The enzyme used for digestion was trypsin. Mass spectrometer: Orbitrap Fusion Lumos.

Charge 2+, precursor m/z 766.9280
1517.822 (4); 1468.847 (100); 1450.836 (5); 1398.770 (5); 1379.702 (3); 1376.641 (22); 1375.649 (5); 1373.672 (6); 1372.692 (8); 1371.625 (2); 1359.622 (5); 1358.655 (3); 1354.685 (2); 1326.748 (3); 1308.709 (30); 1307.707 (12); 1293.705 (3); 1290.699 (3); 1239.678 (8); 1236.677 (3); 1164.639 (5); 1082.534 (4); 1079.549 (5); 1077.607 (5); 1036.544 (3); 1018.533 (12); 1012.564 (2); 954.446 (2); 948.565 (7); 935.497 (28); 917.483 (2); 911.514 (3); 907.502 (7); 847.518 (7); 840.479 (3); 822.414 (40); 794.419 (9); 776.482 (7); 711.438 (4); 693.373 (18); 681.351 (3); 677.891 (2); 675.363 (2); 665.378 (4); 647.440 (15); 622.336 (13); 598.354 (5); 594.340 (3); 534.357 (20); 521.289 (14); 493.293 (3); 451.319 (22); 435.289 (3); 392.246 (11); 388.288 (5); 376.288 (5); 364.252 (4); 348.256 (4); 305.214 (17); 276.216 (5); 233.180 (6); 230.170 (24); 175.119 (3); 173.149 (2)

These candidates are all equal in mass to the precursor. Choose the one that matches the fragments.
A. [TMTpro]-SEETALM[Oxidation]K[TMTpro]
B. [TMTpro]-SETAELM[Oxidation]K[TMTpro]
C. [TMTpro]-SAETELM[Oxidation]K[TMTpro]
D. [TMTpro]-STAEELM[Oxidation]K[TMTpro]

B: [TMTpro]-SETAELM[Oxidation]K[TMTpro]. The counts of b and y ions that match are 9 for A, 13 for B, 9 for C and 10 for D.

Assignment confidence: almost certain
Matched peaks: 305.214 cleaved tag | 364.252 a1 | 392.246 b1 | 451.319 y1 | 493.293 a2 | 521.289 b2 | 534.357 y2-64 | 594.340 a3 | 598.354 y2 | 622.336 b3 | 647.440 y3-64 | 665.378 a4 | 675.363 b4-18 | 693.373 b4 | 711.438 y3 | 776.482 y4-64 | 794.419 a5 | 822.414 b5 | 840.479 y4 | 847.518 y5-64 | 907.502 a6 | 911.514 y5 | 917.483 b6-18 | 935.497 b6 | 948.565 y6-64 | 1012.564 y6 | 1018.533 b7-64 | 1077.607 y7-64 | 1082.534 b7